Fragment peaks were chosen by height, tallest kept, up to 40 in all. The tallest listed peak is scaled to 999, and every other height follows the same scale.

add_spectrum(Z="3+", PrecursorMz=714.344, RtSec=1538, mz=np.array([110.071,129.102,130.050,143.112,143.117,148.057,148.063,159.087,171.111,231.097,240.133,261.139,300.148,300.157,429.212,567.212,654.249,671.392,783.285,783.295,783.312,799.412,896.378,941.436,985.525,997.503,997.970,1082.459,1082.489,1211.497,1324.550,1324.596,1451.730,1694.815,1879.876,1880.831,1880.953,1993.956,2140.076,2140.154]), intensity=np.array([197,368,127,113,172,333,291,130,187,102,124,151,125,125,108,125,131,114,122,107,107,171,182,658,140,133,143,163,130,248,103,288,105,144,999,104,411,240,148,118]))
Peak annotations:
* 110.071 = imm(H)
* 130.050 = y1-H2O
* 143.117 = a2
* 148.063 = y1
* 171.111 = b2
* 261.139 = y2
* 300.157 = b3
* 429.212 = b4
* 799.412 = b7
* 896.378 = y8-H2O
* 985.525 = b8
* 997.503 = b17++
* 1324.596 = y11-H2O
* 1451.730 = b12
* 1694.815 = b14
* 1880.831 = b16
* 1993.956 = b17
What it could be:
  AVEEKIEWLESHQDADIE: very high, 99%
PTMs: none
Theoretical neutral mass: 2139.9960 Da
Matched intensity: 36%
Bonds covered: 9 of 17
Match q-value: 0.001
From protein: Endoplasmic reticulum chaperone BiP (HSPA5, P11021)
Position in protein: 597-614
Neutral mass: 2140.010 Da

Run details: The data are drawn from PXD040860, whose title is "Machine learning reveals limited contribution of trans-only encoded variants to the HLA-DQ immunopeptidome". The sample derives from Homo sapiens. The sample: run type: fraction series; strain: IHW09100; material: HLA-homozygous B lymphoblastoid cells; medium: RPMI with 15% fetal bovine serum and sodium pyruvate; extract: HLA-DQ-bound peptides (SPVL3 antibody affinity eluate); fraction: RP-HPLC fraction 22. No protease digestion was performed before the peptides were measured. Data acquired on TripleTOF 5600.